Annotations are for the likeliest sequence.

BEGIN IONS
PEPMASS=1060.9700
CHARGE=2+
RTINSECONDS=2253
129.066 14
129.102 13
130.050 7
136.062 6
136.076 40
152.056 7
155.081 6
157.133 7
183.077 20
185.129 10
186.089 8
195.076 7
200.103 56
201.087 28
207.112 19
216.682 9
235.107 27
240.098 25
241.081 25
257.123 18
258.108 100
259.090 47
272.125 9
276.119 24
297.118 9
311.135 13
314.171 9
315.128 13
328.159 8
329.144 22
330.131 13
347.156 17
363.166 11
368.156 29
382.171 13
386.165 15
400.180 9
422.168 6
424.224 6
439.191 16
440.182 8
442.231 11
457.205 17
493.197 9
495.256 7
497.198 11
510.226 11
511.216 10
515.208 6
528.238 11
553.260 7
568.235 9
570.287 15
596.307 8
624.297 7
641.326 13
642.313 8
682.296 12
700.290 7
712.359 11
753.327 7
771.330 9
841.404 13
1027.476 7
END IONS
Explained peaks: internal GA at 129.066, y1-H2O+ at 130.050, imm(Y) at 136.076, a2+ at 157.133, internal AE-H2O at 183.077, b2+ at 185.129, internal GQ at 186.089, internal QA at 200.103, internal AE at 201.087, internal AY-CO at 207.112, internal AY at 235.107, internal QQ at 257.123, y2-H2O+ at 258.108, y2-NH3+ at 259.090, internal AAE at 272.125, y2+ at 276.119, internal EGQ-H2O at 297.118, b3+ at 314.171, internal EGQ at 315.128, internal QQA at 328.159, y3-H2O+ at 329.144, y3-NH3+ at 330.131, y3+ at 347.156, internal YAQ at 363.166, internal EQQ-H2O at 368.156, internal EQQ at 386.165, internal QAAE at 400.180, b4-H2O+ at 424.224, b4+ at 442.231, internal AEQQ at 457.205, y4-NH3+ at 493.197, b5-NH3+ at 553.260, b5+ at 570.287, b6-NH3+ at 624.297, b6+ at 641.326, b7+ at 712.359, b8+ at 841.404
Sequence: IAEQQAAEGQEGAGAEAYAQE
How sure: tentative, 50%
Also possible: LAEQQAAEGQEGAGAEAYAQE (tentative, 50%)
Measured neutral mass: 2119.925 Da

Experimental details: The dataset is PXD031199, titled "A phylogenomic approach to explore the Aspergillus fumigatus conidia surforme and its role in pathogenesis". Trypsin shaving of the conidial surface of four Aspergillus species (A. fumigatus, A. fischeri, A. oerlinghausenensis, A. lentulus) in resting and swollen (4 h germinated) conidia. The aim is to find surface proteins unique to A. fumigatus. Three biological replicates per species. Sample conditions: material: conidial surface peptides (trypsin shaving); medium: potato dextrose agar. Protein digestion was performed with trypsin. What were the spectra measured on? Q Exactive HF.